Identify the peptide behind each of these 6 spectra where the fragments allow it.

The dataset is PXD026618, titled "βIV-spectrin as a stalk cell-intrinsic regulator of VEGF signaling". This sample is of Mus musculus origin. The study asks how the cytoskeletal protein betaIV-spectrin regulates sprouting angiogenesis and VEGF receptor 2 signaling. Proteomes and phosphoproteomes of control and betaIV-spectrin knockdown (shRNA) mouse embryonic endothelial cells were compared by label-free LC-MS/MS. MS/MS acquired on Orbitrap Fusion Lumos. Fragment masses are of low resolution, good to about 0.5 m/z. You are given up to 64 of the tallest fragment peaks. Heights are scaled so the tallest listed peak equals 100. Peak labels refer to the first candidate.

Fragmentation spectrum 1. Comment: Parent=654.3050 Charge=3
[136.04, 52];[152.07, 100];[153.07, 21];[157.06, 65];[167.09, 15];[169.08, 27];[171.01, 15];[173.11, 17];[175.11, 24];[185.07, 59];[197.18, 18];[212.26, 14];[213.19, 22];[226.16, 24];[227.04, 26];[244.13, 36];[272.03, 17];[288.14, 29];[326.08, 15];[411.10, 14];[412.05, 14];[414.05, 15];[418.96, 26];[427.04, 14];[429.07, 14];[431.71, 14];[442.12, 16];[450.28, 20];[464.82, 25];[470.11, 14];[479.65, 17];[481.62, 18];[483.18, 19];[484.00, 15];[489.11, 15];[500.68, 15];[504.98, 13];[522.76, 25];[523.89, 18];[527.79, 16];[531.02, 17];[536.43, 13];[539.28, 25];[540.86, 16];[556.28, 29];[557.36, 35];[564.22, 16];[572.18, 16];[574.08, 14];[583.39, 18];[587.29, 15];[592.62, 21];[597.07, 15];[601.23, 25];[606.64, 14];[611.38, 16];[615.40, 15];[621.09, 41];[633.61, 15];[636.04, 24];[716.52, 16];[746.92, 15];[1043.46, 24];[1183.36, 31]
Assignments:
y1: 175.11
y3: 427.04
y5: 601.23
y9: 1043.46
b2: 213.19
y1-H2O: 157.06
b5-H2O: 450.28
b9-H3PO4^2+: 411.10
a2: 185.07
Candidates:
- VLGTPVLAS[Phospho]PTEDSSHDR (90%)
Error: -0.4 ppm; Cleavages seen: 5 of 17; Protein match: Forkhead box protein O4 (Foxo4, Q9WVH3); Order taken from the database: V1-L2, G3-S9, P10-D13, H16-D17

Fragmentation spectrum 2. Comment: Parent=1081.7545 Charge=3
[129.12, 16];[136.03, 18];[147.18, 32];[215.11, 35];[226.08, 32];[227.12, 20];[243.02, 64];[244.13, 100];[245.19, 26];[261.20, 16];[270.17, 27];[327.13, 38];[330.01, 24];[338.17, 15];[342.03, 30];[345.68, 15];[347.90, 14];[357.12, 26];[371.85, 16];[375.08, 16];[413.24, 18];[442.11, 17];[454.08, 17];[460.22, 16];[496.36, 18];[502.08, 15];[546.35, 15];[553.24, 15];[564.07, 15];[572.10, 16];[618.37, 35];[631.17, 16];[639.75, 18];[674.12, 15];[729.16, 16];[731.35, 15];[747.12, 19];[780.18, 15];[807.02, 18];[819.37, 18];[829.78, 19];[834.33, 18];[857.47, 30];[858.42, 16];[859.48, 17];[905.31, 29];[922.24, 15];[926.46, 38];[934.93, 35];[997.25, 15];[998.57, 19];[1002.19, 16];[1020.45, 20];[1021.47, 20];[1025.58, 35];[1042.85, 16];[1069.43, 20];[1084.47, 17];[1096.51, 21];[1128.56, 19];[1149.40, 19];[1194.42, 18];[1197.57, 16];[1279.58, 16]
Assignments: no ion series assigned
Candidates: unknown

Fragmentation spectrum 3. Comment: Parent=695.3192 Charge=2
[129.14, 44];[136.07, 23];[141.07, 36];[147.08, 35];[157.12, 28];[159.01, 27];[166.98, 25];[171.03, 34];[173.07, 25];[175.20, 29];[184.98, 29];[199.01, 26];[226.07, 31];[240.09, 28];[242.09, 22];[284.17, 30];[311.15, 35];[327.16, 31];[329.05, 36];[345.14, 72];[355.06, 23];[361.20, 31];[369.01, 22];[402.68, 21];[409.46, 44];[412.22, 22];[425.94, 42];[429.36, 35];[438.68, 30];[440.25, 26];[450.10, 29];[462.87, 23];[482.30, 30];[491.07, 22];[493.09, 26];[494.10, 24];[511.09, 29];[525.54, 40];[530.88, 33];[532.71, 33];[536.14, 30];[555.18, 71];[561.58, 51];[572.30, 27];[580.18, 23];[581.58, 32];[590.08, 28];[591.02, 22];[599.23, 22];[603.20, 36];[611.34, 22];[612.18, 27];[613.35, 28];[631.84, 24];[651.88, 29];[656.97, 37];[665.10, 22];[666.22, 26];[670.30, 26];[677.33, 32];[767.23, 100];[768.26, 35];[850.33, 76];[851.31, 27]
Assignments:
y2: 361.20
y4: 555.18
y5: 670.30
y6: 767.23
b2: 171.03
b3: 242.09
b4: 329.05
y1-H2O: 157.12
y7-H3PO4: 850.33
y8-H3PO4^2+: 482.30
imm. W: 159.01
y6 iso1: 768.26
y7-H3PO4 iso1: 851.31
Candidates:
- LGASLT[Phospho]PDGHWR (98%)
Error: +0.0 ppm; Cleavages seen: 7 of 11; Protein match: Dystonin (Dst, Q91ZU6); Order taken from the database: L1-G2, L5-T6, G9-H10, W11-R12

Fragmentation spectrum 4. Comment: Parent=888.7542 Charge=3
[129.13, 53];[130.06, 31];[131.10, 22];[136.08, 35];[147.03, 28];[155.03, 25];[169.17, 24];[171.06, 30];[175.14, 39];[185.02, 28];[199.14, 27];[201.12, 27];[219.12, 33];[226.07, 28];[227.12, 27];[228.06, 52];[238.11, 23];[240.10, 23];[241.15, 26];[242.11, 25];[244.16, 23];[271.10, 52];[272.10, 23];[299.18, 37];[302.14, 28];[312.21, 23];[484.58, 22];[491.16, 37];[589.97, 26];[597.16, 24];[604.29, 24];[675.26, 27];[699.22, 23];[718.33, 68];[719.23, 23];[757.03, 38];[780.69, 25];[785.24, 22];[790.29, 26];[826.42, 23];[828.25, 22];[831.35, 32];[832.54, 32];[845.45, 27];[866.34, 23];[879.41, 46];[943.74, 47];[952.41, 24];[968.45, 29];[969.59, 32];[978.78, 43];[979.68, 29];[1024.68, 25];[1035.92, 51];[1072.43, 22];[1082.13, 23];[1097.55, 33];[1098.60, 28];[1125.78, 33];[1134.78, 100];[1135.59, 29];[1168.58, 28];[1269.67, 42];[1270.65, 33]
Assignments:
y1: 175.14
y5: 491.16
y6: 604.29
y7: 718.33
y8: 831.35
y9: 968.45
y10: 1097.55
y11: 1168.58
y12: 1269.67
y15^2+: 828.25
y16^2+: 879.41
y17^2+: 943.74
y18^2+: 978.78
y19^2+: 1035.92
y21^2+: 1134.78
y21^3+: 757.03
y22^3+: 780.69
y2-H2O: 244.16
b3-H3PO4: 228.06
b4-H3PO4: 299.18
y7 iso1: 719.23
y10 iso1: 1098.60
y12 iso1: 1270.65
Candidates:
- SAS[Phospho]APTLAETEKETAEHLNLAGTSR (50%)
- S[Phospho]ASAPTLAETEKETAEHLNLAGTSR (45%)
These differ only in where the modification sits.

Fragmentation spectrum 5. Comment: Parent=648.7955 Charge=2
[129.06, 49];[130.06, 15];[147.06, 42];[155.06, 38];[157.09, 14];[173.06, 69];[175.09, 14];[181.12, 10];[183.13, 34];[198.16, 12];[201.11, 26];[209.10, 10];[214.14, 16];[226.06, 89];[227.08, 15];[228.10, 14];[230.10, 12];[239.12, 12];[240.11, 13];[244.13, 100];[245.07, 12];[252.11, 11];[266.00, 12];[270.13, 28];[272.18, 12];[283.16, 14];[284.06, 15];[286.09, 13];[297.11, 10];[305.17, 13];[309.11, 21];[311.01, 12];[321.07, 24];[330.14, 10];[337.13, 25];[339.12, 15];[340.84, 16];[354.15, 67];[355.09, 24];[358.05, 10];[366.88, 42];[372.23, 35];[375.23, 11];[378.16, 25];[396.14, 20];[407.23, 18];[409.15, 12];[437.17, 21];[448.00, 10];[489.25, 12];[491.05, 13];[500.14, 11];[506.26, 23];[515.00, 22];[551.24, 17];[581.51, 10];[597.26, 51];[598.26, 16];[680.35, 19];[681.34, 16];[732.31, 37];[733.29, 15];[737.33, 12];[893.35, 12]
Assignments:
y1: 147.06
y2: 244.13
y3: 372.23
y5: 597.26
b2: 201.11
b4: 375.23
y1-H2O: 129.06
y2-H2O: 226.06
y3-H2O: 354.15
y6-H3PO4: 680.35
b2-H2O: 183.13
b3-H2O: 270.13
a2: 173.06
y5 iso1: 598.26
Candidates:
- EASSGST[Phospho]PQKPK (75%)
- EAS[Phospho]SGSTPQKPK (10%)
- EASS[Phospho]GSTPQKPK (10%)
- EASSGS[Phospho]TPQKPK (5%)
These differ only in where the modification sits.
Protein match: Treacle protein (Tcof1, O08784)

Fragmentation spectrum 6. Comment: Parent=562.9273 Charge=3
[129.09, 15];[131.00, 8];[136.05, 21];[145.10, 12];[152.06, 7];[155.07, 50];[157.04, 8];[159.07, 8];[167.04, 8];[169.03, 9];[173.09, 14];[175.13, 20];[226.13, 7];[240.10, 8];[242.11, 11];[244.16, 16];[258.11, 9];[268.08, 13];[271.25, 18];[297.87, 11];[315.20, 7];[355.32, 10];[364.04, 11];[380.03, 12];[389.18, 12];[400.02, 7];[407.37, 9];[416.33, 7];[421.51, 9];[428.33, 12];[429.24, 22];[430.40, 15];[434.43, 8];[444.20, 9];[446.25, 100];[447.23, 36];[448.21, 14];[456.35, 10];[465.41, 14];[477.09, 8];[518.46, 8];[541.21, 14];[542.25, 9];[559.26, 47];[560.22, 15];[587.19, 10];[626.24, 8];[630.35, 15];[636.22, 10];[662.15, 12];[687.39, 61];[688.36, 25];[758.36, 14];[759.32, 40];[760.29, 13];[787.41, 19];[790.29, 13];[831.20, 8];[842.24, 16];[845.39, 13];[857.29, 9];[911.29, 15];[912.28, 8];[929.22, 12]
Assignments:
y1: 175.13
y3: 389.18
y4: 446.25
y5: 559.26
y6: 630.35
y7: 687.39
y8: 758.36
y8^2+: 380.03
y9: 845.39
b2: 258.11
b3^2+: 173.09
b5: 626.24
b7: 842.24
b8: 929.22
b8^2+: 465.41
y1-H2O: 157.04
y4-NH3: 429.24
b2-H2O: 240.10
b6-H3PO4^2+: 315.20
b8-H3PO4: 831.20
b8-H2O: 911.29
b8-H3PO4^2+: 416.33
y4 iso1: 447.23
y5 iso1: 560.22
y7 iso1: 688.36
b8-H2O iso1: 912.28
Candidates:
- KESS[Phospho]NTDSAGALGTLR (50%)
- KES[Phospho]SNTDSAGALGTLR (45%)
These differ only in where the modification sits.
Protein match: Nitric oxide synthase 3 (Nos3, P70313)